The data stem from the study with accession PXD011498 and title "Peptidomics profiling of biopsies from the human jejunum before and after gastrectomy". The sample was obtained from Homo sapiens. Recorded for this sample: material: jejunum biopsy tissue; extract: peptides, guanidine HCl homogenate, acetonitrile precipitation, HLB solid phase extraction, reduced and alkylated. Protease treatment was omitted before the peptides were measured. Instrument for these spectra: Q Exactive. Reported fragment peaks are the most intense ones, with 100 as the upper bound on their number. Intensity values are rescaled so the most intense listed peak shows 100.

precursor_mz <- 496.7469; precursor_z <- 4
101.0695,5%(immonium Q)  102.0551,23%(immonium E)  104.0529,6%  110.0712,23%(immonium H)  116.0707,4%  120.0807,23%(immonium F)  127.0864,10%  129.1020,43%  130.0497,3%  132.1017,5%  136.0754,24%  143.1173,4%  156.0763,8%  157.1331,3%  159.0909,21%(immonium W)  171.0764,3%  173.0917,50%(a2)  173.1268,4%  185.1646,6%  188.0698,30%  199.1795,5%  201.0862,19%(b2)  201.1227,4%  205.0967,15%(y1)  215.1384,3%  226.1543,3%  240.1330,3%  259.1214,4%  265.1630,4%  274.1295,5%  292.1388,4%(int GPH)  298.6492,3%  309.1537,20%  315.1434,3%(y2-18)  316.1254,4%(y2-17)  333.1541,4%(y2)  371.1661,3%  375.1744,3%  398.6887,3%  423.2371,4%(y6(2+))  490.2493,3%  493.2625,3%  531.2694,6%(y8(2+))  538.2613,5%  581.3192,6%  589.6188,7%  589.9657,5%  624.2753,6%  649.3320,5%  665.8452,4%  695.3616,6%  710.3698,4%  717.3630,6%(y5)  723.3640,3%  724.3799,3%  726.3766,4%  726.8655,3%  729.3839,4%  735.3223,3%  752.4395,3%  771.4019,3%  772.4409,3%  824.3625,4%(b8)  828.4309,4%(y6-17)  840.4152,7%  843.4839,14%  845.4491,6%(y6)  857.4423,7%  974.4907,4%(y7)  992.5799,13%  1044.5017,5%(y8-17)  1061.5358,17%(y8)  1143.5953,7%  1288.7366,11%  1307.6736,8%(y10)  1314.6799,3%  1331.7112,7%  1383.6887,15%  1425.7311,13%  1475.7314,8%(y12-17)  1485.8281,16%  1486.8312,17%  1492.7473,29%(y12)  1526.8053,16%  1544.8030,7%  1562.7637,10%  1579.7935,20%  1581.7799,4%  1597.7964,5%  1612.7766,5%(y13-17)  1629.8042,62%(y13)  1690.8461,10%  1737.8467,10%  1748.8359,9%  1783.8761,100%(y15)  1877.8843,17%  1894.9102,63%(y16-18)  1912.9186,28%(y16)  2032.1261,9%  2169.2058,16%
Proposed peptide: AEGPHGQFVSEKRVEQW
Probability: 99%
Other possibilities: -
PTMs: none | Chemical formula: C88H130N26O27 | Theoretical neutral mass: 1982.9599 Da | Error: -0.7 ppm | Share of listed intensity explained: 50% | Backbone bonds with an ion: 12 of 16 | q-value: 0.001 | Source protein: Carbonyl reductase [NADPH] 1 (CBR1, P16152) | Organism: Homo sapiens | Measured neutral mass: 1982.958 Da